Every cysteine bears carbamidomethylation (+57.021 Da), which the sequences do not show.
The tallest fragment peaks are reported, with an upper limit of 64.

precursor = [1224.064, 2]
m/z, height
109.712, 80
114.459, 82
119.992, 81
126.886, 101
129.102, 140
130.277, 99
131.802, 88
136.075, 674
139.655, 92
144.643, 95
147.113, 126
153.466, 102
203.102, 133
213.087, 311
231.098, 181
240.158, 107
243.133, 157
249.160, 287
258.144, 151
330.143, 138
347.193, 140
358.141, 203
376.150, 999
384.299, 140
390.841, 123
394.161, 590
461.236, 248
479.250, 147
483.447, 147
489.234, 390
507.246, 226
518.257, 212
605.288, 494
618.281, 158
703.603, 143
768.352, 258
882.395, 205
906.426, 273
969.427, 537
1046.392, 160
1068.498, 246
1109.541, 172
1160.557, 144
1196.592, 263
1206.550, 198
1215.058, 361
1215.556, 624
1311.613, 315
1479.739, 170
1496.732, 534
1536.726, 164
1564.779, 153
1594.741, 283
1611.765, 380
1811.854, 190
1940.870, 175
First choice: ETYLEAEN(+0.98)GKDKVSNYSGNAEK 98%
Modifications: deamidation on N8
Calculated monoisotopic mass: 2446.1136 Da
Explained intensity: 77%
Backbone bonds with an ion: 17 of 21
Annotated peaks: 147.11 y1; 347.19 y3; 461.24 y4; 518.26 y5; 605.29 y6; 768.35 y7; 882.40 y8; 969.43 y9; 1068.50 y10; 1196.59 y11; 1311.61 y12; 1496.73 y14; 1611.77 y15; 1811.85 y17; 906.43 y17++; 1940.87 y18; 231.10 b2; 394.16 b3; 507.25 b4; 129.10 y1-H2O; 258.14 y2-H2O; 1594.74 y15-NH3; 213.09 b2-H2O; 376.15 b3-H2O; 489.23 b4-H2O; 618.28 b5-H2O; 203.10 a2; 479.25 a4; 1215.06 parent-H2O++; 1215.56 parent-NH3++; 243.13 internal-LE; 330.14 internal-SGNA; 136.08 Y immonium

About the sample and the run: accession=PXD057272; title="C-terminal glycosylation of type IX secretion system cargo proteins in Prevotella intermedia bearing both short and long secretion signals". Source species: Prevotella intermedia ATCC 25611 = DSM 20706. Sample details: strain: ATCC 25611; medium: brain-heart infusion and tryptic soy broth with hemin, vitamin K and cysteine; time: 24 h growth. The digesting enzyme was trypsin. Spectra were acquired on Orbitrap Fusion Lumos.